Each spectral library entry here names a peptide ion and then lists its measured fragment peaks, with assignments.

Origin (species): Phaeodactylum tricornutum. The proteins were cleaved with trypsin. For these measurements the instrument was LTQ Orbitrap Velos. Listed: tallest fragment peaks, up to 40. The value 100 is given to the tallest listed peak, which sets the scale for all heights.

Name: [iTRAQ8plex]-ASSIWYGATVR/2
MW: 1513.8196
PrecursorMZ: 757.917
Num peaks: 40
136.08 19 imm Y
145.11 9
158.09 8 y1-NH3
159.09 36 imm W
161.11 10
173.13 11 internal SI-CO
175.12 67 y1
201.12 9 internal SI
201.18 41
203.18 18
205.19 11
219.19 19
257.16 11 y2-NH3
274.19 11 y2
304.23 15
305.21 11
322.16 9
332.13 8
376.25 50 b1
407.17 10 internal WYG
463.28 10 b2
474.23 9 internal SSIW
491.27 9
503.29 20 y5
532.30 13 b3-H2O
550.31 28 b3
645.38 9 b4-H2O
663.39 23 b4
666.36 18 y6
849.47 16 b5
852.44 30 y7
965.52 12 y8
1052.55 14 y9
1139.58 45 y10
1210.62 100
1296.64 12
1368.72 13
1370.72 19
1372.73 15
1374.73 13
Confidence: 0.99

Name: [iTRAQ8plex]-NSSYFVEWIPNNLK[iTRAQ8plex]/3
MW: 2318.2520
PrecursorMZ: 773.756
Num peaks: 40
102.06 4 imm E
110.07 7
130.07 10
136.08 27 imm Y
159.09 76 imm W
175.12 6
201.18 7
203.18 4
212.10 11 internal PN
219.19 10
221.19 5
272.17 7
305.21 12 cleaved tag
326.15 10 internal PNN
419.25 5 b1
436.76 6 y5-NH3++
445.27 26 y5++
451.32 34 y1
452.23 9
459.22 5
501.77 9
506.28 23 b2
564.40 9 y2
593.31 6 b3
678.44 10 y3
756.38 23 b4
792.48 12 y4
837.40 4
872.52 6 y5-NH3
888.54 5
889.54 100 y5
903.45 36 b5
1002.51 19 b6
1023.46 5
1130.56 4
1131.56 75 b7
1152.50 8
1289.65 6 a8
1317.64 17 b8
1430.72 6 b9
Confidence: 0.99

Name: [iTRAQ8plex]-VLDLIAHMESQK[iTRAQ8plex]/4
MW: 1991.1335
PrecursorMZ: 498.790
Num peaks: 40
110.07 10 imm H
143.10 9
145.11 10
153.11 25
201.12 9 internal LD-CO
201.18 12
209.10 10 internal AH
219.19 18
221.19 6
229.12 18 internal LD
305.21 26 cleaved tag
342.20 8 internal LDL
376.29 6 a1
394.18 16
404.28 100 b1
438.25 8
451.32 50 y1
457.31 6
517.36 10 b2
532.28 20 y6++
533.83 10 b7++
562.35 6 y2-NH3
567.80 29 y7++
615.83 8 y8-NH3++
624.34 16 y8++
632.39 49 b3
663.87 17 b9++
666.40 9 y3
672.37 7 y9-NH3++
680.88 17 y9++
698.38 13 b10-H2O++
707.39 12 b10++
715.90 9
729.88 14 y10-NH3++
738.39 34 y10++
745.47 15 b4
794.93 12 y11++
795.45 19 y4
926.49 16 y5
929.59 7 b6
Confidence: 0.99

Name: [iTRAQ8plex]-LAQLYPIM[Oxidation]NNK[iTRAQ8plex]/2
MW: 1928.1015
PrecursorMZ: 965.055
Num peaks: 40
136.08 9 imm Y
139.09 10
141.10 15
143.10 18
145.11 19
147.11 17
149.12 8
159.10 7
161.11 11
183.15 11
201.18 49
203.18 22
205.19 14
219.19 29
221.19 13
223.20 9
304.23 11
305.21 33 cleaved tag
313.19 10 internal AQL
358.18 8 internal PIM[Oxidation]
390.30 16 a1
418.29 100 b1
451.31 21 y1
461.34 9 a2
489.33 64 b2
506.36 11
565.36 13 y2
589.39 17 a3
617.39 97 b3
679.40 13 y3
702.48 15 a4
730.47 68 b4
762.44 20 y4-CH4SO
767.40 16
838.47 10
865.54 14 a5
893.54 45 b5
972.58 34 b6-H2O
1096.51 9
1135.64 9
Confidence: 0.99

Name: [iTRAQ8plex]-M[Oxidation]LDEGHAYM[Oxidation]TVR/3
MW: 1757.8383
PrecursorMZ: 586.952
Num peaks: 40
110.07 100 imm H
157.10 16
158.08 18
159.10 39
160.09 13
161.11 44
162.09 17
163.10 24
167.09 14
175.12 27 y1
305.21 11 cleaved tag
375.23 10 y3
388.25 15
415.22 20 y7-CH4SO++
443.73 10
447.22 17 y7++
452.24 30 b1
456.25 25
458.27 15 y4-CH4SO
470.24 24
488.25 43
499.25 10
502.24 30 b6++
505.76 13
508.25 10
537.76 12 b7++
544.29 57
559.61 13
565.62 74 precursor-CH4SO+++
616.36 34 b3-CH4SO
621.34 48 y5-CH4SO
680.36 22 b3
685.33 30 y5
692.37 73 y6-CH4SO
745.40 11 b4-CH4SO
756.37 48 y6
802.42 37 b5-CH4SO
809.40 14 b4
866.42 35 b5
886.45 11 y8-CH4SO
Confidence: 0.99